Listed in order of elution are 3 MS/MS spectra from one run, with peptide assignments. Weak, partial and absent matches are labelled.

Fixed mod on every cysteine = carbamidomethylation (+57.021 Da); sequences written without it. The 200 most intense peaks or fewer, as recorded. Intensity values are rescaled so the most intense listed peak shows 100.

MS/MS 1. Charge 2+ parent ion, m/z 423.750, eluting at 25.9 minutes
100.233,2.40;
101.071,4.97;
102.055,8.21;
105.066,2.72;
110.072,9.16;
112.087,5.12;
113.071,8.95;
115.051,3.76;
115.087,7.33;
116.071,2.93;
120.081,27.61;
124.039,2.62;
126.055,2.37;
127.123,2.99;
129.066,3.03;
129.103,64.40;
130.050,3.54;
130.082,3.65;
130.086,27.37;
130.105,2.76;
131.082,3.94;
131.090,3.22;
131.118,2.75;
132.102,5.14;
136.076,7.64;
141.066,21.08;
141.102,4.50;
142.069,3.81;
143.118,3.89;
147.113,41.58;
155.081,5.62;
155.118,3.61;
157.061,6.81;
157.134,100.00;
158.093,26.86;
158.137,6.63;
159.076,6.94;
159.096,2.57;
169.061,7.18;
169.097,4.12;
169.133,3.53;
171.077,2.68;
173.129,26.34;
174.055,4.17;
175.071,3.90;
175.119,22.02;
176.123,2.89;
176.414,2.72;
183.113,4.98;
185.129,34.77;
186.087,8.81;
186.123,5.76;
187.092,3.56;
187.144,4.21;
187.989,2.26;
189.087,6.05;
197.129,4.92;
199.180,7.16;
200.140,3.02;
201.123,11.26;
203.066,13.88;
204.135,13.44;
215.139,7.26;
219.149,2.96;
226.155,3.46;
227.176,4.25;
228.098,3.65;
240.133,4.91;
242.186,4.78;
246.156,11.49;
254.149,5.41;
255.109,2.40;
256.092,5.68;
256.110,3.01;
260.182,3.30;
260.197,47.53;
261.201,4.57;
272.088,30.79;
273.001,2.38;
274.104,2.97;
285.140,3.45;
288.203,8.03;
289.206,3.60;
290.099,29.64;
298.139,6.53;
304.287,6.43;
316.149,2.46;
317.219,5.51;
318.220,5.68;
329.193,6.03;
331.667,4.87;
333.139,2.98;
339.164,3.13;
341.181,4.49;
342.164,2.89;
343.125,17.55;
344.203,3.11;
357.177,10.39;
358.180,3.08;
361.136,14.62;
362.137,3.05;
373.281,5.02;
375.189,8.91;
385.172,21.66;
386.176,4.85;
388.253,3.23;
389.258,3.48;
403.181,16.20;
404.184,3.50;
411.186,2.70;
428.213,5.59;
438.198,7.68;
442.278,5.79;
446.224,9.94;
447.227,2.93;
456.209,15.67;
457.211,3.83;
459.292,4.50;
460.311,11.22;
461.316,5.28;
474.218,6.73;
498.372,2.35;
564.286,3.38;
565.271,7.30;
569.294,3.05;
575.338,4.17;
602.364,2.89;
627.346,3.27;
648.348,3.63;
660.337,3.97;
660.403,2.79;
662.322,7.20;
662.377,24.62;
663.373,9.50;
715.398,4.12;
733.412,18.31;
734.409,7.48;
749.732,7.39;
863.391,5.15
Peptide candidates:
1. SVESALIK [possible]
Fragment ions:
102.055 → immonium E
129.103 → y1-H2O
130.086 → y1-NH3
131.090 → y1-NH3 13C
147.113 → y1
169.097 → b2-H2O
242.186 → y2-H2O
260.197 → y2
261.201 → y2 13C
298.139 → b3-H2O
316.149 → b3
373.281 → y3
375.189 → a4
385.172 → b4-H2O
386.176 → b4-H2O 13C
403.181 → b4
404.184 → b4 13C
446.224 → a5
447.227 → a5 13C
456.209 → b5-H2O
457.211 → b5-H2O 13C
474.218 → b5
569.294 → b6-H2O

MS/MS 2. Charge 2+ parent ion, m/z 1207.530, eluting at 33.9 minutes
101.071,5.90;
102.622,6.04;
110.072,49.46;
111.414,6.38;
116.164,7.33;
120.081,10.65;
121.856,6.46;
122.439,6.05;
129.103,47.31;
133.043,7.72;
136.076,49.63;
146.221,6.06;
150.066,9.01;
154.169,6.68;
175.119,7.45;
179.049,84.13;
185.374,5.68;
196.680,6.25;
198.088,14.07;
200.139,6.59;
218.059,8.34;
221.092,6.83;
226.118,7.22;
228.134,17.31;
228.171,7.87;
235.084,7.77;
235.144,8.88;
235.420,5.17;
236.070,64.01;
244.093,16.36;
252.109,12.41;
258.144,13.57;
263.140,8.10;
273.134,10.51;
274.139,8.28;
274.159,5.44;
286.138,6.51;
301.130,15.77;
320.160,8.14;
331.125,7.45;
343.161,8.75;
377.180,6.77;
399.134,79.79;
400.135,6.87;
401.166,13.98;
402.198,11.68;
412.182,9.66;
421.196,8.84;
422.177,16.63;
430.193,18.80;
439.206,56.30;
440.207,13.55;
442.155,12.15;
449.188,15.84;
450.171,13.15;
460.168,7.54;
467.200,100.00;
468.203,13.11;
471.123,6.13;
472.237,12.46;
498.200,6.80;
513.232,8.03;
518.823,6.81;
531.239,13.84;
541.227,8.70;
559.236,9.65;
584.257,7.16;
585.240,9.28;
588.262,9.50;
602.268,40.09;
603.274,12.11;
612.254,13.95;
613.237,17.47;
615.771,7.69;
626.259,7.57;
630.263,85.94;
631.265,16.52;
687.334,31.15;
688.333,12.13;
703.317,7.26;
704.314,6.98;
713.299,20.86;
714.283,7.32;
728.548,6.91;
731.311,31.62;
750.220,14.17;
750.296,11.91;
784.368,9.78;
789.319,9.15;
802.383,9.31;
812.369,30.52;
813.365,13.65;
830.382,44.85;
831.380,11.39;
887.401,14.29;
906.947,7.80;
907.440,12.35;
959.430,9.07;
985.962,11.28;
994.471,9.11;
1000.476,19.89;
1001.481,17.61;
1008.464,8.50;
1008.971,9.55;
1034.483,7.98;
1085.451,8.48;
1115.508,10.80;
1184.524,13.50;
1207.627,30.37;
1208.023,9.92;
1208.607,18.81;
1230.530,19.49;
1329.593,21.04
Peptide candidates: unidentified

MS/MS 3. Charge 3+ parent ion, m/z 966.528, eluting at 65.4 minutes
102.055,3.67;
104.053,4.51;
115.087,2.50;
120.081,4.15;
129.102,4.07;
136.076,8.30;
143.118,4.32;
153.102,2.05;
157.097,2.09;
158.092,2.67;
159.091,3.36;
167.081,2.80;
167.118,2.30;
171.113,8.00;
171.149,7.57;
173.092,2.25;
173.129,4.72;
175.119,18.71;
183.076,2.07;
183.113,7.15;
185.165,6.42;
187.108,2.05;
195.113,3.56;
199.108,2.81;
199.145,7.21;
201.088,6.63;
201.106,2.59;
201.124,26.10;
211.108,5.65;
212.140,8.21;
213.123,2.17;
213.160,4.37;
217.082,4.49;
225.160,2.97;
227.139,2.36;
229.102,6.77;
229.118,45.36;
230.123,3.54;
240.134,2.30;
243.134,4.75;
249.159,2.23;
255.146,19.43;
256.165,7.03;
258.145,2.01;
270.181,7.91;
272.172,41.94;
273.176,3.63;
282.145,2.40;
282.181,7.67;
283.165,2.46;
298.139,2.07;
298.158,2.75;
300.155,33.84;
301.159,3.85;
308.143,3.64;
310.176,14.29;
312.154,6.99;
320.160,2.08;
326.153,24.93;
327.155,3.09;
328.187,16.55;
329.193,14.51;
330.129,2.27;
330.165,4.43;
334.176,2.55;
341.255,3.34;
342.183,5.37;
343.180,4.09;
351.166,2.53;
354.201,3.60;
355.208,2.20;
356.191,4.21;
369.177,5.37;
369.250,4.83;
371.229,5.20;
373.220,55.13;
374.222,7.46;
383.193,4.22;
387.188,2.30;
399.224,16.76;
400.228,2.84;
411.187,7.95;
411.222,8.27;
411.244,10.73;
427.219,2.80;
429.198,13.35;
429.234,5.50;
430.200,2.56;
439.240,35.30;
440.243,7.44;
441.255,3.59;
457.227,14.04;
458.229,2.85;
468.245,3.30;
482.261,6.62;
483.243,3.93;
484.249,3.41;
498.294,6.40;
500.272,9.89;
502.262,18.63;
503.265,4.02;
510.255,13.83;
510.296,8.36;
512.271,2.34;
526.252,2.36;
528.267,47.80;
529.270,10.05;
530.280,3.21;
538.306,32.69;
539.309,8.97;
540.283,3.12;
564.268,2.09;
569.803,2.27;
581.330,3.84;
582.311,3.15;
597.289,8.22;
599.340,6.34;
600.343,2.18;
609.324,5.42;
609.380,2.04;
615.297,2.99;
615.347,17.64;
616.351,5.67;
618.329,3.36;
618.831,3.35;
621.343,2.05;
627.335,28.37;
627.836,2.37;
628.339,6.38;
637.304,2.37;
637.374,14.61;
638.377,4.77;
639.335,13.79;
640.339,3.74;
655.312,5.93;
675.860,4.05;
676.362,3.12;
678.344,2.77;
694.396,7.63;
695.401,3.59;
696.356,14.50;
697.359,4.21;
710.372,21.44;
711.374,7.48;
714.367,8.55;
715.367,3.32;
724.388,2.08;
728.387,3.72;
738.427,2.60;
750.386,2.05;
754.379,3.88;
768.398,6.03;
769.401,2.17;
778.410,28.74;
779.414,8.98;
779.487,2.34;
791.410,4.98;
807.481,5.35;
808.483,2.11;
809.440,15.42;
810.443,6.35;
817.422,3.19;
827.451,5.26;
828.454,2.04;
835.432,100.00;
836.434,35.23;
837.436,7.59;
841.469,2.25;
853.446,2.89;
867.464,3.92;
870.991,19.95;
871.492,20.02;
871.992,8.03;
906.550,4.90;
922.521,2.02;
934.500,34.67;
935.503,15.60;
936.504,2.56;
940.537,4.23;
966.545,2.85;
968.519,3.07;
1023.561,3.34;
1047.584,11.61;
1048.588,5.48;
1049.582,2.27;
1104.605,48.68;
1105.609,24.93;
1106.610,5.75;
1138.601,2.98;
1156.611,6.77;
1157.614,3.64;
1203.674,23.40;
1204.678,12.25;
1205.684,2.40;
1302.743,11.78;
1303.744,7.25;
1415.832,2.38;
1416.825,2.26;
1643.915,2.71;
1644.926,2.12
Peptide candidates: no confident match

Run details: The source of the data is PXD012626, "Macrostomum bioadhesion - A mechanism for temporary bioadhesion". The sample is from Macrostomum lignano. The sample: strain: DV1. The protein sample was treated with trypsin for digestion. Fragment spectra were generated by HCD and measured on Q Exactive.